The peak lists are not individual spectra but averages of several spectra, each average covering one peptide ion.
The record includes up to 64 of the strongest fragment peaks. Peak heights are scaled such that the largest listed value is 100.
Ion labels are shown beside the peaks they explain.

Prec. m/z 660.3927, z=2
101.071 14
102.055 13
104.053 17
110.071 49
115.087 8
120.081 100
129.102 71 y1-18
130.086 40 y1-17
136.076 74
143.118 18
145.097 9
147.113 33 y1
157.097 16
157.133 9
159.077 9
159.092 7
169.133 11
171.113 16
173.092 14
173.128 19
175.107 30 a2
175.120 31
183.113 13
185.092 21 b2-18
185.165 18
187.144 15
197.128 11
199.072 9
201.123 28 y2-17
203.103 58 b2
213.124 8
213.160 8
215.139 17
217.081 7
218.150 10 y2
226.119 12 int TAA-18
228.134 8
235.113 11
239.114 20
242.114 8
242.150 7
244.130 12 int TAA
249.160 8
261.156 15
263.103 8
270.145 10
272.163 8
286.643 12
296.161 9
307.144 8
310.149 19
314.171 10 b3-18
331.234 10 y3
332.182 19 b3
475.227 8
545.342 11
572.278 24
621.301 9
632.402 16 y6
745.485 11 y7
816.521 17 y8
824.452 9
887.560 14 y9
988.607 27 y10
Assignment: TTL(ox)TAAITTVLAK
Confidence in the match: very strong
Next best: n/a
Mods: oxidation on L3; Elemental formula: C58H106N14O20; Matched intensity: 37%; Residues whose order the peaks leave open: T8-V10

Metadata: The biological source of the sample is Escherichia coli. MS2 fragmentation method: HCD.